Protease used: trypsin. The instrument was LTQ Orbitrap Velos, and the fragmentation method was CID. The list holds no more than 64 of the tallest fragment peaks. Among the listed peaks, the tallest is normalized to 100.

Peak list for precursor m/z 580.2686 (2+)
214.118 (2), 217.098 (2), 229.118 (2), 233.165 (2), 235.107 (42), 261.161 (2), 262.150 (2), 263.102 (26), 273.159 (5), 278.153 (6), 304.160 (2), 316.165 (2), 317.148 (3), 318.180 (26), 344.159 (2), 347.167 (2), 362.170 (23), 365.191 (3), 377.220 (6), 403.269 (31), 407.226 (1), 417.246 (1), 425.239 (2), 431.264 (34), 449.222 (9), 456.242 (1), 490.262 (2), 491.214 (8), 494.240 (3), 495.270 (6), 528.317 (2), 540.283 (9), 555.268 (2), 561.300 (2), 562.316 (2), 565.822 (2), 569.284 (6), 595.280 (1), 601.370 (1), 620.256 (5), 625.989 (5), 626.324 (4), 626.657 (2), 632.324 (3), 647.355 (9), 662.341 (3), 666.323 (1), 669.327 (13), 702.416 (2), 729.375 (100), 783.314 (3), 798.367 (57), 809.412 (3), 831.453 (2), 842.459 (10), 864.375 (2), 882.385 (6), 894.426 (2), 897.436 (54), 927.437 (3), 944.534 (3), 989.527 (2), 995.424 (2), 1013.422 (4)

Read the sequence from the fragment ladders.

Precursor m/z 580.2686, charge 2+, neutral mass 1158.523 Da.

Starting from water plus a proton (19.018), the y series reads from the C-terminus:
y2 278.153: +259.135 = a mass that would fit K + M
y3 377.220: +99.067 = V
y4 540.283: +163.063 = Y
y5 669.327: +129.044 = E
y6 798.367: +129.040 = E
y7 897.436: +99.069 = V
Gap from the last y ion to MH+: 262.09 = a mass that would fit D + F, or M + M

b series (read from the N-terminus; start 1.007, a proton):
b2 263.102: +262.095 = a mass that would fit D + F, or M + M
b3 362.170: +99.068 = V
b4 491.214: +129.044 = E
b5 620.256: +129.042 = E
b6 783.314: +163.058 = Y
b7 882.385: +99.071 = V
b8 1013.422: +131.037 = M
The gap from the last b ion to the whole peptide (MH+, less water) is 128.10, which corresponds to K

So far the sequence reads <262.095>VEEYVMK, with masses in place of the unread parts.

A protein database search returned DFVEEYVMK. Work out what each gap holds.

DF weighs 262.095, for the gap of 262.095.
Calculated mass 1158.527 Da; observed 1158.523 Da.

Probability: 0.99
Interpreted peaks: 798.367 y6 | 897.436 y7 | 235.107 a2 | 263.102 b2 | 362.170 b3 | 669.327 y5 | 449.222 y7²⁺ | 540.283 y4 | 491.214 b4 | 278.153 y2 | 882.385 b7 | 377.220 y3 | 620.256 b5 | 1013.422 b8 | 783.314 b6 | 229.118 internal VE | 864.375 b7-H2O | 344.159 b3-H2O | 995.424 b8-H2O